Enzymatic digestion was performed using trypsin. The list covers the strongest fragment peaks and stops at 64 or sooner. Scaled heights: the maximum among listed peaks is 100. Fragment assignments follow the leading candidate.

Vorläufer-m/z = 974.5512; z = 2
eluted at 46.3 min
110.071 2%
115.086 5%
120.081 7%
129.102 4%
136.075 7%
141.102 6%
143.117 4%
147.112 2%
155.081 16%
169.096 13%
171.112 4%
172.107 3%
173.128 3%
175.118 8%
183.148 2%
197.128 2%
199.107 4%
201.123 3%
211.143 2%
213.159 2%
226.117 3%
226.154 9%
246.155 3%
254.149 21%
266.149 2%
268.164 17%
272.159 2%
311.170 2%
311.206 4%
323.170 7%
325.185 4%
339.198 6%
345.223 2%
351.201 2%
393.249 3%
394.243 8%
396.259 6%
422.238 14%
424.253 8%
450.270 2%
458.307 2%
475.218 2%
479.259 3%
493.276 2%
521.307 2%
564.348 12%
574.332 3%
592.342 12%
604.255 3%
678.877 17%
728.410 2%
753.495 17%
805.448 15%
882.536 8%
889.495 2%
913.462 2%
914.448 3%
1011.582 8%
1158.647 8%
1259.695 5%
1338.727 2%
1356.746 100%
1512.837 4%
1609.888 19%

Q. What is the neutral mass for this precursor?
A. 1947.088 Da [(m/z − 1.00728) × 2].

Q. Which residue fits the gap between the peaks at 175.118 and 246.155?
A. Difference 71.037, in line with alanine (A) (residue mass 71.037).

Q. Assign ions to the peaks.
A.
175.118,y1
246.155,y2
345.223,y3
458.307,y4
753.495,y7
882.536,y8
1011.582,y9
1158.647,y10
1259.695,y11
1356.746,y12
678.877,y12(2+)
728.410,y13(2+)
1512.837,y14
1609.888,y15
805.448,y15(2+)
889.495,y17(2+)
171.112,b2
268.164,b3
339.198,b4
493.276,b6
592.342,b7
1338.727,y12-18
574.332,b7-18
143.117,a2
311.206,a4
564.348,a7
141.102,int. PA-28
155.081,int. PG
169.096,int. PA
183.148,int. LP-28
197.128,int. VP
199.107,int. PT
211.143,int. LP
213.159,int. VL
226.117,int. APG
254.149,int. PGV
266.149,int. PAP
323.170,int. PAPG
325.185,int. APGV
351.201,int. PGVP
422.238,int. PAPGV
475.218,int. PTFE
604.255,int. PTFEE
120.081,imm. F

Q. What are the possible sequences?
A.
- GLPAPGVPTFEEPVVLVAR (99%)

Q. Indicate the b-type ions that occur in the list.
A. b2, b3, b4, b6 and b7.